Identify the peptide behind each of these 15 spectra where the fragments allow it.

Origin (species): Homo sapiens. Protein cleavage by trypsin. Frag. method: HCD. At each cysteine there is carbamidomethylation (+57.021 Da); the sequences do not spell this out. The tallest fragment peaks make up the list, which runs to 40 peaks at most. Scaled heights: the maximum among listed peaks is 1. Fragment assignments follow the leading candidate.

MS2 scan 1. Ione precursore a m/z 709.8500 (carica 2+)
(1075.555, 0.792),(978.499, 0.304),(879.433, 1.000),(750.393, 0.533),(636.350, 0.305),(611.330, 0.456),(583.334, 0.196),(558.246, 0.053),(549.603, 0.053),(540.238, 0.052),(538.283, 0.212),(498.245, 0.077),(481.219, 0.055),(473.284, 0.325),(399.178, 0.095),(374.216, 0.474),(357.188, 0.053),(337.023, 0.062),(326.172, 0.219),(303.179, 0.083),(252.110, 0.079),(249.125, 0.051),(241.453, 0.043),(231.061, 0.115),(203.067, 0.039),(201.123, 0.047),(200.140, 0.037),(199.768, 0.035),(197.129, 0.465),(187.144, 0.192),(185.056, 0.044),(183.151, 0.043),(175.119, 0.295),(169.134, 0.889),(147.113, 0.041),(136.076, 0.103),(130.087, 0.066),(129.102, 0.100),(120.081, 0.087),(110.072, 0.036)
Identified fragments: y7 at 879.433, int PV-CO at 169.134, y9 at 1075.555, y6 at 750.393, y3 at 374.216, int PV at 197.129, y4 at 473.284, y5 at 636.350, y8 at 978.499, y1 at 175.119, int DIP at 326.172, y9++ at 538.283, b2 at 231.061, Imm-Y at 136.076, y2 at 303.179, y3-NH3 at 357.188, a2 at 203.067
Best hit: DDIPVENYVAQR (99%)
Modified residues: none
Error: +1.2 ppm
Species: Homo sapiens

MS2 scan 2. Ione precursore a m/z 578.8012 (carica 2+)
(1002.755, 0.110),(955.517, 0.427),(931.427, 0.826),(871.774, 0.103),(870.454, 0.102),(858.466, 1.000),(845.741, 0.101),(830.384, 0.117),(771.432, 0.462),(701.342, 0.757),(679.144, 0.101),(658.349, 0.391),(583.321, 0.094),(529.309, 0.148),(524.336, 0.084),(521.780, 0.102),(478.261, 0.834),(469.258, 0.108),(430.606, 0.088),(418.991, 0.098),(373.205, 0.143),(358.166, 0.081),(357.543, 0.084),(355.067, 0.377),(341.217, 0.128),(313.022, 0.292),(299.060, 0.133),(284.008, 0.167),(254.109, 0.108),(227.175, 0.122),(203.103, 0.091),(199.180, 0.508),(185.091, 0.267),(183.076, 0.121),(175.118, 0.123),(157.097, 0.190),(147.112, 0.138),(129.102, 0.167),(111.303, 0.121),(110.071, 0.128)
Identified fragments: y7 at 858.466, y8++ at 478.261, y6 at 771.432, y8 at 955.517, y5 at 658.349, y1-H2O at 129.102, y4 at 529.309, y3 at 373.205, y1 at 147.112, y8-H2O++ at 469.258, y9++ at 521.780, int PSLER at 583.321
Best hit: (carb)-ASPSLERPEK (99%)
Modified residues: carbamylation on the N-terminus
Error: -0.5 ppm
Species: Homo sapiens

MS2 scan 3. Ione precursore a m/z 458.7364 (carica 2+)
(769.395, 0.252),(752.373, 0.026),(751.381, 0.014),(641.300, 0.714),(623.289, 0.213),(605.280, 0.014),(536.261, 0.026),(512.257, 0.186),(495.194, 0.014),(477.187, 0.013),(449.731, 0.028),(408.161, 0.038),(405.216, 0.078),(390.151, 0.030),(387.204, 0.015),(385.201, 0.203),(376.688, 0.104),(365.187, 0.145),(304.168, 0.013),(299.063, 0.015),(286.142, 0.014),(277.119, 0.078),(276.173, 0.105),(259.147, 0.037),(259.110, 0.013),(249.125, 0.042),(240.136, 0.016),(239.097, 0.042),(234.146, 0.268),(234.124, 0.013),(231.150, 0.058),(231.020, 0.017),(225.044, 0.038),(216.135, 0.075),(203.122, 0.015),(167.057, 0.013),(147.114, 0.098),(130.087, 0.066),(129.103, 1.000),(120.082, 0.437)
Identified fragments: y1-H2O at 129.103, y5 at 641.300, Imm-F at 120.082, y2 at 234.146, y6 at 769.395, y5-H2O at 623.289, y6++ at 385.201, y4 at 512.257, y3 at 365.187, b2 at 276.173, y6-NH3++ at 376.688, y1 at 147.114, b3 at 405.216, int EF at 277.119, y2-H2O at 216.135, y1-NH3 at 130.087, int EF-CO at 249.125, int EFM at 408.161, b2-NH3 at 259.147, int EFM-H2O at 390.151, precursor-H2O++ at 449.731, y6-NH3 at 752.373, b3-H2O at 387.204, y6-H2O at 751.381, int EFMS at 495.194, int EF-H2O at 259.110
Best hit: FKEFMSK (99%)
Modified residues: none
Error: +6.3 ppm
Species: Homo sapiens

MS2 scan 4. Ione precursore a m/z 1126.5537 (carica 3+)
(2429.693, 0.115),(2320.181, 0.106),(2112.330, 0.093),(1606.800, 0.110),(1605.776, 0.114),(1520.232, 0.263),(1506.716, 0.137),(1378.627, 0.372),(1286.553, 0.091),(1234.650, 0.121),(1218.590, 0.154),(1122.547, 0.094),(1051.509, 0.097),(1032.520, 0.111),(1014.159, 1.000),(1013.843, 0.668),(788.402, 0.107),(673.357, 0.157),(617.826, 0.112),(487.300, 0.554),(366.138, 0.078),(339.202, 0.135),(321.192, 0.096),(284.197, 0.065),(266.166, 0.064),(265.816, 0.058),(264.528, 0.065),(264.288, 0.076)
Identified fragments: y4 at 487.300, y11 at 1378.627, y25++ at 1520.232, y6 at 673.357, y10 at 1218.590, y12 at 1506.716, b3 at 339.202, b11 at 1234.650, y13 at 1605.776, y9 at 1032.520, y7 at 788.402, b3-H2O at 321.192
Best hit: LPQPPICTIDVYMIMVKCWMIDADSRPK (90%)
Modified residues: only the fixed ones
Error: -3.6 ppm
Species: Homo sapiens

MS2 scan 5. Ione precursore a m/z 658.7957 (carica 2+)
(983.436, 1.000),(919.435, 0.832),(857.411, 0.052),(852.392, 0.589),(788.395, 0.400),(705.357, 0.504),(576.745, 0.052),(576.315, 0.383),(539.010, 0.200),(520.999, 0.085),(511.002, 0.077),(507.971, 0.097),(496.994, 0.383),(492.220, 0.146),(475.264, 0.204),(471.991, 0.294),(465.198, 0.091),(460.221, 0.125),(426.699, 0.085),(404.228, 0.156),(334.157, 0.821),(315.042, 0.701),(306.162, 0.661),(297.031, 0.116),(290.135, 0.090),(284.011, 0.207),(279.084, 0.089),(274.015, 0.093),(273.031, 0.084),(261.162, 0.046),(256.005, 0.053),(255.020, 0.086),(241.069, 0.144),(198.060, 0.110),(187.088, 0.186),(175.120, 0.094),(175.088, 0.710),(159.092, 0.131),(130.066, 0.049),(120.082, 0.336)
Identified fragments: y8 at 983.436, y8-CH4SO at 919.435, b2 at 334.157, a2 at 306.162, y7 at 852.392, y6 at 705.357, y7-CH4SO at 788.395, y5 at 576.315, Imm-F at 120.082, y4 at 475.264, y3 at 404.228, y8++ at 492.220, Imm-W at 159.092, y8-CH4SO++ at 460.221, y1 at 175.120, b3 at 465.198, int MM(ox) at 279.084, y7++ at 426.699, y9-NH3++ at 576.745
Best hit: FWMM(ox)ETATQR (99%)
Modified residues: oxidation on M4
Error: +6.0 ppm

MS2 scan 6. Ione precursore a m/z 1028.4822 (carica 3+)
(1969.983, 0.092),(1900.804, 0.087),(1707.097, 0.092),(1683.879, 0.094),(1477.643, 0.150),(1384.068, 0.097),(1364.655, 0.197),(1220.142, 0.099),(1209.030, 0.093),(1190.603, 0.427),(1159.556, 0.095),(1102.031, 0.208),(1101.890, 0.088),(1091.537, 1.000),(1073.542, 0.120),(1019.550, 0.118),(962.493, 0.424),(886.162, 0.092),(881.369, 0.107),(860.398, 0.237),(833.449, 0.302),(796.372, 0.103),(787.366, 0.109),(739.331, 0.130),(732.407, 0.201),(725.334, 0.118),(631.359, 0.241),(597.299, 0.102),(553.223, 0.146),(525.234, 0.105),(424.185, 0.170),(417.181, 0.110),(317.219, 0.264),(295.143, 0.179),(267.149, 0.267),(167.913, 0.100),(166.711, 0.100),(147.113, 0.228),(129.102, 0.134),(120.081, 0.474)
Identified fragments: y9 at 1091.537, Imm-F at 120.081, y10 at 1190.603, y8 at 962.493, y7 at 833.449, a2 at 267.149, y3 at 317.219, y5 at 631.359, y1 at 147.113, y19++ at 1102.031, y6 at 732.407, b2 at 295.143, b3 at 424.185, b4 at 553.223, y1-H2O at 129.102, y9-H2O at 1073.542, b7 at 881.369, a4 at 525.234, y20++ at 1159.556
Best hit: FFEEVNDPAK(carb)NDALEMVEETTWQGLK (99%)
Modified residues: carbamylation on K10
Error: +0.6 ppm
Species: Homo sapiens

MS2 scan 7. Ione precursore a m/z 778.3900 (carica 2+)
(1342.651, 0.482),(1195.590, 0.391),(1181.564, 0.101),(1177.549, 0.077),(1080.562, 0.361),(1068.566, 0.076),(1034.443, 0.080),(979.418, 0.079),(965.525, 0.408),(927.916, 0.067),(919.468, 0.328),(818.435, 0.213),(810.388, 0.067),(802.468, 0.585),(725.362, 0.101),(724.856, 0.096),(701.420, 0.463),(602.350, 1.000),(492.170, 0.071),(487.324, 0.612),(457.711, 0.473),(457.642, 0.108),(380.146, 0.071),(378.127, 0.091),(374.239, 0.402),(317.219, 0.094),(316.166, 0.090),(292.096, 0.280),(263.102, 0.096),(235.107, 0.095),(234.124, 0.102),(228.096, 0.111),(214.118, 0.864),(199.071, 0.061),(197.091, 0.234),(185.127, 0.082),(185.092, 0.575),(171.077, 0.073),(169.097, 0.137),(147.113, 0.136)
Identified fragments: y6 at 602.350, b2 at 214.118, y5 at 487.324, y8 at 802.468, y12 at 1342.651, y7 at 701.420, y9 at 965.525, y4 at 374.239, y11 at 1195.590, y10 at 1080.562, b2-NH3 at 197.091, y1 at 147.113, int FD at 263.102, int FD-CO at 235.107, y3 at 317.219, int FDD at 378.127, int DYT at 380.146, int NFDD at 492.170
Best hit: VNFDDYTVN(deam)LGGLK (90%)
Modified residues: deamidation on N9
Error: +5.7 ppm
Species: Homo sapiens

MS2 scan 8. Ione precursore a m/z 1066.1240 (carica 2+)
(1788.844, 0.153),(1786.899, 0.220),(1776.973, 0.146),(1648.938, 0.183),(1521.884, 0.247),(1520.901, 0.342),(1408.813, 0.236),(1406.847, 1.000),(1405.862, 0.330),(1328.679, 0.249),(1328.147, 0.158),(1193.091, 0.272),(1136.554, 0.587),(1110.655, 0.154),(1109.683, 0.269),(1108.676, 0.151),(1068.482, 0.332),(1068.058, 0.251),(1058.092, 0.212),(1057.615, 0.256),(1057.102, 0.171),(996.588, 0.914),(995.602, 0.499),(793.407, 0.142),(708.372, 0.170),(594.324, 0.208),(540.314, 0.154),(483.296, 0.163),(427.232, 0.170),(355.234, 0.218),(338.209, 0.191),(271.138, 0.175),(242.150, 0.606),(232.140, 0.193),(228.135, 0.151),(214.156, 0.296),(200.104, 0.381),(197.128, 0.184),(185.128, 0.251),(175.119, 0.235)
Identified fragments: y13 at 1406.847, y9 at 996.588, b2 at 242.150, y14 at 1520.901, a2 at 214.156, y10 at 1109.683, precursor-NH3++ at 1057.615, int AL at 185.128, y1 at 175.119, b3 at 355.234, b5-NH3 at 594.324, y2 at 232.140, b3-NH3 at 338.209, y15 at 1648.938, precursor-H2O++ at 1057.102, b6-NH3 at 708.372, b4 at 483.296, y16 at 1776.973
Best hit: QIIQQNPSLLPALLQ(deam)QIGR (50%); alternatively QIIQQNPSLLPALLQQ(deam)IGR (35%); alternatively QIIQQN(deam)PSLLPALLQQIGR (10%)
The fragments leave the site open.
Species: Homo sapiens

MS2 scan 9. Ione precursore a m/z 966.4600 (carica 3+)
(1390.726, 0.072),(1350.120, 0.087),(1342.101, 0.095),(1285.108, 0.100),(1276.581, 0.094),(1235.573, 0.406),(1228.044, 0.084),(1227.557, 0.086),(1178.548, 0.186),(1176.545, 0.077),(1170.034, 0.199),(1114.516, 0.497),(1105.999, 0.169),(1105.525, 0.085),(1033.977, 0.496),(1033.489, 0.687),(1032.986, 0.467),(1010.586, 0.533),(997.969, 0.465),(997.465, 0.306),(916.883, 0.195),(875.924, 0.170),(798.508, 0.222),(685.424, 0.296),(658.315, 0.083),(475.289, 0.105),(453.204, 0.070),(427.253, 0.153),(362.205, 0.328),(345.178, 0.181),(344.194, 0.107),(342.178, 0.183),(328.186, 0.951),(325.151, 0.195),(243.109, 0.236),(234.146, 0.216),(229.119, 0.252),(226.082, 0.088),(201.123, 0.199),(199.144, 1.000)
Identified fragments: b2 at 199.144, b3 at 328.186, y18++ iso1 at 1033.489, y9 at 1010.586, y19++ at 1114.516, y18++ at 1032.986, y17++ iso1 at 997.969, y21++ at 1235.573, y3 at 362.205, y17++ at 997.465, y6 at 685.424, int VE at 229.119, int NQ at 243.109, y7 at 798.508, y2 at 234.146, y20-NH3++ at 1170.034, int VE-CO at 201.123, y20++ at 1178.548, int VNQ at 342.178, y3-NH3 at 345.178, y15++ at 875.924, y19-NH3++ at 1105.999, b4 at 427.253, y3-H2O at 344.194, y4 at 475.289, y22++ at 1285.108, y22-NH3++ at 1276.581, y19-H2O++ at 1105.525, y12 at 1390.726
Best hit: VVEVNQYANECAEENHPDLPLIQSK picked at isotope +1 (55%); alternatively VVEVN(deam)QYANECAEENHPDLPLIQSK (35%)
Species: Homo sapiens

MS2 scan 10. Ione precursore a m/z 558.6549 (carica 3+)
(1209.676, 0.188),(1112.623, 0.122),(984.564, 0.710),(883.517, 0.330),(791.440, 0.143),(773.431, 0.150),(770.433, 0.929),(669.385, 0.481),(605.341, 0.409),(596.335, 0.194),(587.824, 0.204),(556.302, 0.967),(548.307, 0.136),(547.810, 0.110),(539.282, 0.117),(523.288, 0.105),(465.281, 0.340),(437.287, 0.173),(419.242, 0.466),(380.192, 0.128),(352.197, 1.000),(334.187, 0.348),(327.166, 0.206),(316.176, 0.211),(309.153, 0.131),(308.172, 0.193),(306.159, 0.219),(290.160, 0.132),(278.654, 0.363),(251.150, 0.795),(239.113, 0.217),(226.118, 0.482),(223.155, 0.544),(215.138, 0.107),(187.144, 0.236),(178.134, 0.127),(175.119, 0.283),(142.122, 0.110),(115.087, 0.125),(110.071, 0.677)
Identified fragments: b3 at 352.197, y4 at 556.302, y6 at 770.433, int HL at 251.150, y8 at 984.564, Imm-H at 110.071, int HL-CO at 223.155, int PQ at 226.118, y5 at 669.385, y3 at 419.242, y10++ at 605.341, y4++ at 278.654, b3-H2O at 334.187, b4 at 465.281, y7 at 883.517, y1 at 175.119, a2 at 187.144, y2 at 306.159, int TH at 239.113, int PQT at 327.166, y10-H2O++ at 596.335, y10 at 1209.676, a4 at 437.287, b7-H2O at 773.431, b7 at 791.440, y9-NH3++ at 548.307, int PQT-H2O at 309.153, y9 at 1112.623, y9-H2O++ at 547.810, b2 at 215.138
Best hit: LTHLPQTLTIHLMR (99%)
Modified residues: none
Error: -1.1 ppm
Species: Homo sapiens

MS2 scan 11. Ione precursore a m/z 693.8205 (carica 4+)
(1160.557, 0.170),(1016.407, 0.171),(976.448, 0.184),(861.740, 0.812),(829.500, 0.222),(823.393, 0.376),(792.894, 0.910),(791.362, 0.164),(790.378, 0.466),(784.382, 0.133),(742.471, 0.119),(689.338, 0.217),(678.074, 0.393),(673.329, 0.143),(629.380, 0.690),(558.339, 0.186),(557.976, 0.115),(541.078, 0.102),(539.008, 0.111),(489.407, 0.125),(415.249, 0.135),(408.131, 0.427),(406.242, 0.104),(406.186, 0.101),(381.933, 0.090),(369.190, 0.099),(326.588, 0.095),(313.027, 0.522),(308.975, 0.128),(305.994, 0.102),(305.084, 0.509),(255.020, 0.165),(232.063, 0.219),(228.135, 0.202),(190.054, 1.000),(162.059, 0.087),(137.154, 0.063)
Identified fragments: b1 at 190.054, y17++ at 792.894, y26+++ at 861.740, y6 at 629.380, b2 at 305.084, y24+++ at 790.378, y25+++ at 823.393, y8 at 829.500, y21+++ at 689.338, y5 at 558.339, y8++ at 415.249, y17-NH3++ at 784.382, y7 at 742.471, y8-H2O++ at 406.242, a1 at 162.059
Best hit: (ac)-M(ox)DVSSEHTKDPGGEGGDGESLAARPSK (90%)
Modified residues: acetylation on the N-terminus and oxidation on M1
Error: +8.1 ppm
Species: Homo sapiens

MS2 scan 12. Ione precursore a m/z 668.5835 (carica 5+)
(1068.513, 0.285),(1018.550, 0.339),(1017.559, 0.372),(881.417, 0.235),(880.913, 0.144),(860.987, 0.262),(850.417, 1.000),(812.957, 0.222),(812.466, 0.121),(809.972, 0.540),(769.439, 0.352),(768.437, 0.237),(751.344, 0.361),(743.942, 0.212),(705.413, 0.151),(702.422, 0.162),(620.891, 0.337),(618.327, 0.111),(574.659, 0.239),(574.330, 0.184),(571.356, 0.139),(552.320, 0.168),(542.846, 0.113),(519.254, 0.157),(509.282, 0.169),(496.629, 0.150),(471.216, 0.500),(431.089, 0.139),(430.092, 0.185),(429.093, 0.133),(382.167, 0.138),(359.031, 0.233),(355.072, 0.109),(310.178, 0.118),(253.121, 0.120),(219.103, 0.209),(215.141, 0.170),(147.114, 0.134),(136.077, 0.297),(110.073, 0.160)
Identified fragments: b14++ at 809.972, y9 at 1017.559, b11++ at 620.891, Imm-Y at 136.077, y16++ at 860.987, y16+++ iso1 at 574.659, b13-H2O++ at 743.942, y16+++ at 574.330, y9++ at 509.282, b12++ at 702.422, Imm-H at 110.073, b10++ at 571.356, y15++ at 812.466, b9++ at 542.846
Best hit: RKLSVLHIHGVYTNPSGIVLHPAGYQNVLR (60%)

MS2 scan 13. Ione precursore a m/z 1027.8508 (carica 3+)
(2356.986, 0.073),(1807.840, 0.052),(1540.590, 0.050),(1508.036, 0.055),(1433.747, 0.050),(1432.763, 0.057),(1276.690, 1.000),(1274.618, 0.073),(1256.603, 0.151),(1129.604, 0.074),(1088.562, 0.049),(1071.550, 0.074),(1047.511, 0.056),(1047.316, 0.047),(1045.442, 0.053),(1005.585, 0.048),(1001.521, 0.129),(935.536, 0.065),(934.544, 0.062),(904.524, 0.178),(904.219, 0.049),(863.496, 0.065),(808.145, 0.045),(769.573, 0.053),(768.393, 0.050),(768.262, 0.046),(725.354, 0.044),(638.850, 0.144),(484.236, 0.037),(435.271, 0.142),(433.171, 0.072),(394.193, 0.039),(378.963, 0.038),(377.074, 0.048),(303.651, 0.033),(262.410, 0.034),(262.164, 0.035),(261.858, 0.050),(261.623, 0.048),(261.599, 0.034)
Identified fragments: y12 at 1276.690, b10-H2O at 1256.603, y12++ at 638.850, y3 at 435.271, b8 at 1001.521, b10 at 1274.618, int PDYG at 433.171, y7 at 863.496, y8 at 934.544, y14 at 1432.763, b9 at 1088.562, y9 at 1005.585
Best hit: QVTHFQFLSWPDYGVPSSAASLIDFLR (90%)
Modified residues: none
Error: -2.9 ppm
Species: Homo sapiens

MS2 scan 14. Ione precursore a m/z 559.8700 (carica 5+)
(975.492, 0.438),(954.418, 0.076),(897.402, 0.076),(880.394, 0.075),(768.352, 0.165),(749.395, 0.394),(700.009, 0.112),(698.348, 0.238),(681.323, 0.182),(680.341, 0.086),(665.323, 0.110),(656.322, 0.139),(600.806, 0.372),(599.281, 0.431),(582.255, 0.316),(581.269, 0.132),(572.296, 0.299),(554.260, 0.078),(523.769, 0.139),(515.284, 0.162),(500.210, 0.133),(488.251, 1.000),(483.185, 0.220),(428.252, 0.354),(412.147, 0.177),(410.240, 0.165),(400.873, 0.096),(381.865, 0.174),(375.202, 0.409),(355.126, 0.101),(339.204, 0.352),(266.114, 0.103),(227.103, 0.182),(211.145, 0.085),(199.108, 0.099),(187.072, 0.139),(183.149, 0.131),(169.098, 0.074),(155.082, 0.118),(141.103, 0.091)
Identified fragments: y9++ at 488.251, y9 at 975.492, b6 at 599.281, y7++ at 375.202, y7 at 749.395, y12++ at 600.806, y4 at 428.252, b6-NH3 at 582.255, y11++ at 572.296, b7 at 698.348, b5-NH3 at 483.185, b7-NH3 at 681.323, int PE at 227.103, b4-NH3 at 412.147, y11+++ at 381.865, y4-H2O at 410.240, y5 at 515.284, int GE at 187.072, y13-H2O++ at 656.322, y10++ at 523.769, b5 at 500.210, b6-H2O at 581.269, int PL-CO at 183.149, int GP at 155.082, y13++ at 665.323, b3-NH3 at 355.126, int PE-CO at 199.108, y12+++ at 400.873, int PA-CO at 141.103, b7-H2O at 680.341, int PL at 211.145, int PA at 169.098
Best hit: QENGAVVPLQ(deam)AGDGEEGPAPEPHSPPSK (80%); alternatively QENGAVVPLQAGDGEEGPAPEPHSPPSK picked at isotope +1 (10%)
A deamidated peptide is hard to tell from a heavier isotope of the unmodified one.
Species: Homo sapiens

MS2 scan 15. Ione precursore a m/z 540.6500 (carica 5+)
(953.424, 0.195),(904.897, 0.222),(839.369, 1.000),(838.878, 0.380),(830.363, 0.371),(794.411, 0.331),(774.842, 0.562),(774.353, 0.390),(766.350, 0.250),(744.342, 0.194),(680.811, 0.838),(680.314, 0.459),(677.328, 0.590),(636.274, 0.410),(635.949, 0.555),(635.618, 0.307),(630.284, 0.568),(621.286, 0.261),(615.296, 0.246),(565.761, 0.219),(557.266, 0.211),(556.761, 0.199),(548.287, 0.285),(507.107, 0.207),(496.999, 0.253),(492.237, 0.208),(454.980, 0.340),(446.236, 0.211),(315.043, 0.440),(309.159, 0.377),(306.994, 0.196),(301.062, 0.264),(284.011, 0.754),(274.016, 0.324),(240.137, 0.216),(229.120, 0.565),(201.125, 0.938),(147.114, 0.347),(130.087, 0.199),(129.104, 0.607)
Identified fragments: y14++ at 839.369, a2 at 201.125, y11++ at 680.811, y1-H2O at 129.104, y10++ at 630.284, b2 at 229.120, y13++ at 774.842, y16+++ at 635.949, int PPN at 309.159, y14-H2O++ at 830.363, y1 at 147.114, b7 at 794.411, y10-H2O++ at 621.286, y5 at 615.296, y9++ at 565.761, b8++ at 446.236, y9-H2O++ iso1 at 557.266, y8-H2O++ at 492.237, y9-H2O++ at 556.761, y1-NH3 at 130.087, y6 at 744.342
Best hit: VEEKPPNPMEGMTEEQ(deam)KEHEAMK (99%)
Modified residues: deamidation on Q16
Error: +7.8 ppm
Species: Homo sapiens